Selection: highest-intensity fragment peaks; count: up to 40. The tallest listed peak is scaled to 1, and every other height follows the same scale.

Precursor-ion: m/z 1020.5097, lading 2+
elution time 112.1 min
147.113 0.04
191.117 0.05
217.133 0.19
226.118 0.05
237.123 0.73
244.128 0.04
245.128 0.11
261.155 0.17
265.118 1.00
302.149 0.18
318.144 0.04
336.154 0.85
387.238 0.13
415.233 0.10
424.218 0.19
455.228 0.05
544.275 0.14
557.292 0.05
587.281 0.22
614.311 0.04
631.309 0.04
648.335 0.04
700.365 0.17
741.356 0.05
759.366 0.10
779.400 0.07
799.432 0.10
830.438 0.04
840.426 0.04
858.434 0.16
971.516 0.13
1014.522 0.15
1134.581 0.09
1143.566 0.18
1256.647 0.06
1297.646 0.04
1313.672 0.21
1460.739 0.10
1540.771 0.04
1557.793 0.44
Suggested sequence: TYAFPFGIESQVLYYNK
How sure: confident
Elemental formula: C99H138N20O27
Precursor error: +0.4 ppm
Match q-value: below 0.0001
Source protein: Maltose/maltodextrin ABC transporter, sugar-binding protein MalX (malX, Q8DT28)
Species: Streptococcus mutans
Order taken from the database: T1-Y2, S10-Q11
Peaks accounted for: 147.113 is y1+, 261.155 is y2+, 424.218 is y3+, 587.281 is y4+, 700.365 is y5+, 799.432 is y6+, 1014.522 is y8+, 1143.566 is y9+, 1256.647 is y10+, 1313.672 is y11+, 1460.739 is y12+, 1557.793 is y13+, 779.400 is y13++, 265.118 is b2+, 336.154 is b3+, 244.128 is y2-NH3+, 648.335 is y11-H2O++, 1540.771 is y13-NH3+, 318.144 is b3-H2O+, 237.123 is a2+, 217.133 is int FP-CO, 245.128 is int FP, 302.149 is int PFG, 415.233 is int PFGI, 544.275 is int PFGIE, 631.309 is int PFGIES

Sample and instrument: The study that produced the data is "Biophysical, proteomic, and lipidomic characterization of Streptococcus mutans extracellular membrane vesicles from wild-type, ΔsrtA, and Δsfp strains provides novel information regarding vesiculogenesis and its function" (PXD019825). This sample is of Streptococcus mutans serotype C origin. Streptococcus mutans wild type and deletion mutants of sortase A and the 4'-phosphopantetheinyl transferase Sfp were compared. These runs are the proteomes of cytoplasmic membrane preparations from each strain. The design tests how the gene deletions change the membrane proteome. Sample conditions: material: cytoplasmic membrane; medium: Terleckyj defined medium; genotype: sfp deletion. Proteolysis: trypsin. MS used: Q Exactive HF.